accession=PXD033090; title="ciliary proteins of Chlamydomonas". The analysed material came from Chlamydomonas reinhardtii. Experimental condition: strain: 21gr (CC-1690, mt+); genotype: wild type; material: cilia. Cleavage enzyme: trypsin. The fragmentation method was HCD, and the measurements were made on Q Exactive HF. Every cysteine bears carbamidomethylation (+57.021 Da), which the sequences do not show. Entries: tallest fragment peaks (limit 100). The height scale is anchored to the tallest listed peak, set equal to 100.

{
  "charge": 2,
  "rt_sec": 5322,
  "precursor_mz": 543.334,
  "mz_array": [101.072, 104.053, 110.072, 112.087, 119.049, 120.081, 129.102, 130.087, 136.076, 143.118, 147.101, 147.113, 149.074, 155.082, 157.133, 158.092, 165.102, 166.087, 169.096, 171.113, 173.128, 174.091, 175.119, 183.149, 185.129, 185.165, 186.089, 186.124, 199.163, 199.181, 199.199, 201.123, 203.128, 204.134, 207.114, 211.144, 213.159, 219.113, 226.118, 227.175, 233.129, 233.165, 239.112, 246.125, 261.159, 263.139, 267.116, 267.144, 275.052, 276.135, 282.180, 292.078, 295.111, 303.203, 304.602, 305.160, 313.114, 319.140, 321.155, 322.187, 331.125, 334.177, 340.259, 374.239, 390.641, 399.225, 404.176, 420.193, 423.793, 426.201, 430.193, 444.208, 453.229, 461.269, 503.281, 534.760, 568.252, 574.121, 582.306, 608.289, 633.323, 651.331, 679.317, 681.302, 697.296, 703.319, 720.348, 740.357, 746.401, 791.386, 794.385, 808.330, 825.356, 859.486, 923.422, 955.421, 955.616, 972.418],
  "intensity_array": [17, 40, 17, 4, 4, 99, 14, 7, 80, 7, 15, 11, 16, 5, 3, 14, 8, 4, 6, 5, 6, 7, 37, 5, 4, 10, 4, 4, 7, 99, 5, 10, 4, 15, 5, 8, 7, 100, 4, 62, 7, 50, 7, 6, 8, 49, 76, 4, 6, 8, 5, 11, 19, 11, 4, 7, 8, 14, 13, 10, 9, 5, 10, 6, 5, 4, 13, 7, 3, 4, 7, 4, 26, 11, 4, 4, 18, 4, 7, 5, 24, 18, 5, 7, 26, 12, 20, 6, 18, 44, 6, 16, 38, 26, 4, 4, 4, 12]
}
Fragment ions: y1 +K at 147.11 | y2 +G at 204.13 | y3 +V at 303.20 | y4 +A at 374.24 | y5 +S at 461.27 | y7 +GD at 633.32 | y8 +L at 746.40 | y9 +L at 859.49 | b2 +II at 227.18 | b3 +L at 340.26 | y1-H2O at 129.10 | y1-NH3 at 130.09 | y2-H2O at 186.12 | a2 at 199.18
Hits:
1. IILLGDSAVGK [0.99]
PTMs: none; Chemical formula: C49H88N12O15; Share of listed intensity explained: 21%; Backbone bonds with an ion: 8 of 10; Observed mass: 1084.653 Da; Residues the ladder does not order: G5-D6
Looks chimeric with: LFQEDMFR [z=2] - y1 at 175.12 | b2 at 261.16 | y2 at 322.19 | y3 at 453.23 | y4 at 568.25 | y5 at 697.30 | y6 at 825.36 | y7 at 972.42